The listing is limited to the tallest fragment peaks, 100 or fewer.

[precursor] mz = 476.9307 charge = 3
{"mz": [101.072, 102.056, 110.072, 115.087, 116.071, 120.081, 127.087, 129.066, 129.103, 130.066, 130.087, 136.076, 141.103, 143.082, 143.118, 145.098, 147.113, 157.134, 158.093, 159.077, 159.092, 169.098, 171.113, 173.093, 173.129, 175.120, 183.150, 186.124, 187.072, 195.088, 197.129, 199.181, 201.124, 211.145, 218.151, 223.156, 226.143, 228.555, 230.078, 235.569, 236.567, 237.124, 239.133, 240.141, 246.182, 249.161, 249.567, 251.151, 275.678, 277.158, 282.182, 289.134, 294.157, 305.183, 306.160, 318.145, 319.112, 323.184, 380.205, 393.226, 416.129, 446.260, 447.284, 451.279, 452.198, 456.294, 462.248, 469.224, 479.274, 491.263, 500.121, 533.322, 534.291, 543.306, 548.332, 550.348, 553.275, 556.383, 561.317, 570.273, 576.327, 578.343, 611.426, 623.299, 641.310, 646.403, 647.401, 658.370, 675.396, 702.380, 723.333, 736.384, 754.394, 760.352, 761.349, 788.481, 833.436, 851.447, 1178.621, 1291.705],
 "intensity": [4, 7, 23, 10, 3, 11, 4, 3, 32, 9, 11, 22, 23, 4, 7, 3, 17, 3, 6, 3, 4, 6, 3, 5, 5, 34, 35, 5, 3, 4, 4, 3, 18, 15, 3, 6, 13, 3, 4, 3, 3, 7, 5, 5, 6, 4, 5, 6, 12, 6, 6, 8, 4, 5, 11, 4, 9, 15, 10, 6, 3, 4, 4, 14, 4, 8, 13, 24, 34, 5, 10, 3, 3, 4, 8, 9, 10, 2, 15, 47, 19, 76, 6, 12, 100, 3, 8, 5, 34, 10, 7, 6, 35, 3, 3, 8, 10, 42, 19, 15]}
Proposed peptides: {"[Carbamidomethyl]-KHGVVPLATYMR": "75%", "K[Carbamidomethyl]HGVVPLATYMR": "10%", "something else": "15%"}
The site of the modification is ambiguous.
Source protein: Large ribosomal subunit protein eL21 (Rpl21, O09167)
Organism: Mus musculus
Neutral mass: 1427.770 Da
Labelled peaks (best match): 110.072: H immonium, 136.076: Y immonium, 145.098: int AT-CO, 158.093: y1-NH3, 173.093: int AT, 175.120: y1, 183.150: int PL-CO, 186.124: b1, 195.088: int HG, 197.129: int VP, 211.145: int PL, 240.141: b4++, 282.182: int PLA, 289.134: y2-NH3, 294.157: int HGV, 306.160: y2, 323.184: b2, 380.205: b3, 393.226: int HGVV, 451.279: a4, 452.198: y3-NH3, 462.248: b4-NH3, 469.224: y3, 479.274: b4, 550.348: a5, 561.317: b5-NH3, 570.273: y4, 578.343: b5, 623.299: y5-H2O, 641.310: y5, 647.401: a6, 658.370: b6-NH3, 675.396: b6, 736.384: y6-H2O, 754.394: y6, 788.481: b7, 833.436: y7-H2O, 851.447: y7

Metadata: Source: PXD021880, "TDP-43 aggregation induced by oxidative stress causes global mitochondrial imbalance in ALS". Organism: Mus musculus. Cleavage enzyme: trypsin. Spectra were acquired on Q Exactive HF. Peaks come from MaxQuant's processed lists, in which most multiply charged fragments are given as 1+.